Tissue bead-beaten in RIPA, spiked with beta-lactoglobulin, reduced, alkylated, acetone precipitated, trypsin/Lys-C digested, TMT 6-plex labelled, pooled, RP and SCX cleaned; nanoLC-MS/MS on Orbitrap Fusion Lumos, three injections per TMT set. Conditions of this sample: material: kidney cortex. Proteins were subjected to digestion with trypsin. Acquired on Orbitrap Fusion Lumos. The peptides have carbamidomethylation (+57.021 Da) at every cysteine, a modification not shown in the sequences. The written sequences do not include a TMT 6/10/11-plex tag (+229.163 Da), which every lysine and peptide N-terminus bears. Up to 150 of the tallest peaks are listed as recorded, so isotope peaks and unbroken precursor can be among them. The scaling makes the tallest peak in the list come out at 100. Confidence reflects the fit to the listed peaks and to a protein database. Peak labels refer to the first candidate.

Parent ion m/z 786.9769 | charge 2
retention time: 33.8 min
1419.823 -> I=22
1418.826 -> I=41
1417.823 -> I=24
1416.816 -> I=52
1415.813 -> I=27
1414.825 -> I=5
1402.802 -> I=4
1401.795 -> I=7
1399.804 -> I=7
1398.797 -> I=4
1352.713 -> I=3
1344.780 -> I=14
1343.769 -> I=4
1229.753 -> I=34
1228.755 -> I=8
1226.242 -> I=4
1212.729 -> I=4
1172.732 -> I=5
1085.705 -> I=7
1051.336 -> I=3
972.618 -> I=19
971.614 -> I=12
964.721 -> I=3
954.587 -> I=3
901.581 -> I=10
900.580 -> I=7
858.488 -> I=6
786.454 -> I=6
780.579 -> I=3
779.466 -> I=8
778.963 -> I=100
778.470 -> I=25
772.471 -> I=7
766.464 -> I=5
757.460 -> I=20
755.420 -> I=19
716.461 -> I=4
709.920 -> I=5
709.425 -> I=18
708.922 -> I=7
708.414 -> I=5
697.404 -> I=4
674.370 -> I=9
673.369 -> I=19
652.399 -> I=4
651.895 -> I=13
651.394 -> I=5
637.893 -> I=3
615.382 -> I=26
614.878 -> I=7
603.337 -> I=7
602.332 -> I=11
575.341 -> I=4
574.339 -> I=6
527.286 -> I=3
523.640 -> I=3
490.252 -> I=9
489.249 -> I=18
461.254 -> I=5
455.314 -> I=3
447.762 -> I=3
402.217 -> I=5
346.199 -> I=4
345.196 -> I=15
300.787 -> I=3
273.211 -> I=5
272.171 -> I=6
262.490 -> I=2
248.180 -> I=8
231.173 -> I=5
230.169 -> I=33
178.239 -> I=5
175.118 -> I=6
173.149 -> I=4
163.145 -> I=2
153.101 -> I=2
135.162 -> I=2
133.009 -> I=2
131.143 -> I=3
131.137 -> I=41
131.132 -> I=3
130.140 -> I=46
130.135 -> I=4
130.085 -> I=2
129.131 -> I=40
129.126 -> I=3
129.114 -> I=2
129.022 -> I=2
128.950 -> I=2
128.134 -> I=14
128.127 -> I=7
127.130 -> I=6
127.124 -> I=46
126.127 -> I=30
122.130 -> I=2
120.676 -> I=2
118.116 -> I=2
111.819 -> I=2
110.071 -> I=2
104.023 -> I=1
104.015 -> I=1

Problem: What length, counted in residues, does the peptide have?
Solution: Peptide length = 11 residues.

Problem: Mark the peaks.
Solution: 175.118 [y1], 272.171 [y2], 716.461 [y4], 900.580 [y6], 971.614 [y7], 1228.755 [y10], 614.878 [y10++], 345.196 [b1], 402.217 [b2], 489.249 [b3], 602.332 [b4], 673.369 [b5], 651.394 [b9++], 954.587 [y7-NH3], 461.254 [a3], 574.339 [a4], 129.114 [immonium R], 230.169 [intact tag], 126.127 [reporter], 127.124 [reporter], 127.130 [reporter], 128.127 [reporter], 128.134 [reporter], 129.126 [reporter], 129.131 [reporter], 130.135 [reporter], 130.140 [reporter], 131.132 [reporter], 131.137 [reporter], 131.143 [reporter], 231.173 [intact tag isotope], 346.199 [b1 isotope], 490.252 [b3 isotope], 575.341 [a4 isotope], 603.337 [b4 isotope], 674.370 [b5 isotope]

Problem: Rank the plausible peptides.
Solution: DGSIAIASKPR
Confidence: secure